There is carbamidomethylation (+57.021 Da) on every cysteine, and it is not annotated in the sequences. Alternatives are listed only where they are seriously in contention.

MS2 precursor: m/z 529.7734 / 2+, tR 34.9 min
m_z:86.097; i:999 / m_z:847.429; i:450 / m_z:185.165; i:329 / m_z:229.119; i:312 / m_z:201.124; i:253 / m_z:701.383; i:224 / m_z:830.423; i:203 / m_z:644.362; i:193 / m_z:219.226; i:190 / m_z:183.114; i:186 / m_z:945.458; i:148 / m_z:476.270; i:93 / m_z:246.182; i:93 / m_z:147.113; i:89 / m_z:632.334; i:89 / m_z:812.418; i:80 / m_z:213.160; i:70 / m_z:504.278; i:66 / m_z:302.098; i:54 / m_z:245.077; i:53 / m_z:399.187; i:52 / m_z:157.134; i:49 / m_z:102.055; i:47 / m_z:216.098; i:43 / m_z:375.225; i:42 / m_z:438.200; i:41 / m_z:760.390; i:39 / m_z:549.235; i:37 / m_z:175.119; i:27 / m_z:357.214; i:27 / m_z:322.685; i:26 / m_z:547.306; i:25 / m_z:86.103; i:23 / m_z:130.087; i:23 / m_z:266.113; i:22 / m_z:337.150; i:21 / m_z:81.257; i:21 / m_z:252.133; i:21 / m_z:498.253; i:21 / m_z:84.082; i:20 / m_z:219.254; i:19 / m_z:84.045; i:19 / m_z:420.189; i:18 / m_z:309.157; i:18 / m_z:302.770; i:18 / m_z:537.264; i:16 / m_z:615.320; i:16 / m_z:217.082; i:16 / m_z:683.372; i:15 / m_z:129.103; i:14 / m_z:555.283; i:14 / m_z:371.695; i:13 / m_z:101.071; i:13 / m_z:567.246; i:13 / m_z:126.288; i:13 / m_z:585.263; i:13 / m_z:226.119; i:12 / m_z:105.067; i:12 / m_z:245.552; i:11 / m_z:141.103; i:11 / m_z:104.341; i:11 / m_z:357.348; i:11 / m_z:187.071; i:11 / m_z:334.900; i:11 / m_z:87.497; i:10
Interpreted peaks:
y1	147.113
y2	246.182
y3	375.225
y4	476.270
y5	547.306
y6	644.362
y6^2	322.685
y7	701.383
y8	830.423
y9	945.458
b2	229.119
y1-H2O	129.103
y1-NH3	130.087
y3-H2O	357.214
y7-H2O	683.372
y8-H2O	812.418
a2	201.124
int EG	187.071
int DE-CO	217.082
int GPA	226.119
int DE	245.077
int DEG	302.098
int PATE	399.187
int PATEV	498.253
imm. E-H2O	84.045
imm. K-NH3	84.082
imm. L/I	86.097
imm. E	102.055
Candidate: LDEGPATEVK (0.99)
Molecular formula: C45H75N11O18
Calculated mass: 1057.5292 Da
Explained intensity: 61%
Bonds covered: 9 of 9
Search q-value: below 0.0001
Source protein: Pyruvate dehydrogenase E1 component subunit alpha (Pdha1, Q7KVX1)
Species: Drosophila melanogaster
Measured neutral mass: 1057.532 Da
Residues whose order the peaks leave open: none
Another precursor seems to contribute: VISQQSLER, 2+, precursor 530.29. Ions: y1 175.119, b2 213.160, y4 504.278, y5 632.334, y6 760.390, y7 847.429

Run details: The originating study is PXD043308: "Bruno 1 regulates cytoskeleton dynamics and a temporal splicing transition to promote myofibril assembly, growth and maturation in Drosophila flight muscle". Organism(s): Drosophila melanogaster. The study examines how the CELF family RNA-binding protein Bruno 1 (Bru1) controls myofibril assembly, growth and maturation and a developmental splicing transition in Drosophila indirect flight muscle. Whole-proteome label-free mass spectrometry compared control (w1118) and bru1 mutant (bru1M2) flight muscle at 72 h after puparium formation and in 1-day adults, with 4 biological replicates per genotype, alongside mRNA-Seq. Digest: trypsin. The instrument was Q Exactive HF, and the fragmentation method was HCD.